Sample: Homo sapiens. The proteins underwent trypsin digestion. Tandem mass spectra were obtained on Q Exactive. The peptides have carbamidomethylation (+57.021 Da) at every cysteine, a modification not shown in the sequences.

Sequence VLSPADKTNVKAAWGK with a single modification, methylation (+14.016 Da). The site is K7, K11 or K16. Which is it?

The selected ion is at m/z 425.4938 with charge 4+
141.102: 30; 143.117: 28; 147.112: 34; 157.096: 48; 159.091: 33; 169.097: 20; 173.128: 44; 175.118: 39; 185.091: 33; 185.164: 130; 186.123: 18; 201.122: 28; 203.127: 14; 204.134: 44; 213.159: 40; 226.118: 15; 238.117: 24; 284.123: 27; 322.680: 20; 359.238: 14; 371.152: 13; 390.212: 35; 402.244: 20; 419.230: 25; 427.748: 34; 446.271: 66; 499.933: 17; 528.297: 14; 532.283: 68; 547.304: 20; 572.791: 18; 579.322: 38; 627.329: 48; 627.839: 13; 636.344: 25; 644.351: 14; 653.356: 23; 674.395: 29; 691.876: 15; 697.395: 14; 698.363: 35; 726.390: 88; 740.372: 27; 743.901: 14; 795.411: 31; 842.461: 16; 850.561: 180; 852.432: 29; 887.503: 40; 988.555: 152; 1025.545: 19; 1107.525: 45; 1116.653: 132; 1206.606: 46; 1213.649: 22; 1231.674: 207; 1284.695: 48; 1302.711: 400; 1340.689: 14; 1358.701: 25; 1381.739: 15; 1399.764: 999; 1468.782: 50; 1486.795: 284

Evidence: y6 at 674.395, y8 at 887.503 and y9 at 988.555. Fits K11. Does not fit K7. The assignment to K11 agrees with y2 at 204.134, y3 at 390.212 and y5 at 532.283, while the assignment to K16 does not. Site assignment: K11 (VLSPADKTNVK(+14.02)AAWGK).

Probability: 90%
Labelled peaks:
int. PA-CO: 141.102
y1: 147.112
int. SP-CO: 157.096
Imm-W: 159.091
int. PA: 169.097
int. LS-CO: 173.128
int. SP: 185.091
a2: 185.164
y2-H2O: 186.123
int. LS: 201.122
y2: 204.134
b2: 213.159
int. PAD: 284.123
int. SPAD: 371.152
y3: 390.212
y5: 532.283
y6: 674.395
y13-NH3²⁺: 691.876
y14²⁺: 743.901
y8: 887.503
y9: 988.555
y10: 1116.653
y11: 1231.674
y12-H2O: 1284.695
y12: 1302.711
y13: 1399.764
y14-H2O: 1468.782
y14: 1486.795